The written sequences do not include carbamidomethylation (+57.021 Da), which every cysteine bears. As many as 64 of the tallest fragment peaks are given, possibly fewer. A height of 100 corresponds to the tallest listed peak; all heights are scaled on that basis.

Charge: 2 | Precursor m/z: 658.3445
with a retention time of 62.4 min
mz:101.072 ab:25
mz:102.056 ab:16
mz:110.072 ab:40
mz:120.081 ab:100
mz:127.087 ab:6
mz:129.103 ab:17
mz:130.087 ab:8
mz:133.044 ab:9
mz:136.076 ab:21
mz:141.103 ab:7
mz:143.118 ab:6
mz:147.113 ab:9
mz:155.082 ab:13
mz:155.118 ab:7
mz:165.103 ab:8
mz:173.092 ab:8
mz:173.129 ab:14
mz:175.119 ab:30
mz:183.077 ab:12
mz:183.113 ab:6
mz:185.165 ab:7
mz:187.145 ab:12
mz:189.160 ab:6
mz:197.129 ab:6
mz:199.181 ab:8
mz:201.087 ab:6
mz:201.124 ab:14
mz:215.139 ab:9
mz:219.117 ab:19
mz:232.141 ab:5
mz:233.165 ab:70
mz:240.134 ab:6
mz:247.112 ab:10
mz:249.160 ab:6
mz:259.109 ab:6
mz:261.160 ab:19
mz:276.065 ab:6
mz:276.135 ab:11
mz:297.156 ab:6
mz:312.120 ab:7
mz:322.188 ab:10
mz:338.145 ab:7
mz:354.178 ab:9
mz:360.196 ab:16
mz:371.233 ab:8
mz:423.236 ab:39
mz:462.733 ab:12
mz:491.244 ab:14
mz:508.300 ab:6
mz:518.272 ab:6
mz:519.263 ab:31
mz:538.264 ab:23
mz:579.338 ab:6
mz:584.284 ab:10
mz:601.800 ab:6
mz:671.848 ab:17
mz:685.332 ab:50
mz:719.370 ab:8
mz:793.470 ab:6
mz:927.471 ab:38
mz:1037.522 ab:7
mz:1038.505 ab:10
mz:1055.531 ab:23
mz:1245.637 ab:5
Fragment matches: 101.072 = immonium Q; 120.081 = immonium F; 175.119 = y1; 233.165 = a2; 261.160 = b2; 276.135 = internal-FQ; 322.188 = y2; 423.236 = y3; 518.272 = internal-FQK[GG]; 519.263 = y7-H2O²⁺; 538.264 = y4; 601.800 = y8²⁺; 685.332 = y5; 927.471 = y6; 1037.522 = y7-H2O; 1038.505 = y7-NH3; 1055.531 = y7
Top candidate: LFQK[GG]FDTFR
Probability correct: 99%
Other contenders: none in contention
PTMs: a diglycine remnant of ubiquitin on K4
Formula: C62H90N16O16
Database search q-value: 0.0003
Organism: Homo sapiens
Measured neutral mass: 1314.674 Da

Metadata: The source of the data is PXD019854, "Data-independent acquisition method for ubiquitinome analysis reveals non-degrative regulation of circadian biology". Organism: Homo sapiens. Experimental condition: strain: U2OS; material: cells; treatment: MG132 (proteasome inhibitor); dose: 10 µM; time: 4 h; medium: DMEM with 10% fetal bovine serum; extract: diGly (K-ε-GG) antibody enrichment; fraction: pool P2. Enzymatic digestion was performed using trypsin. The measurements used Q Exactive as the mass spectrometer and HCD for fragmentation.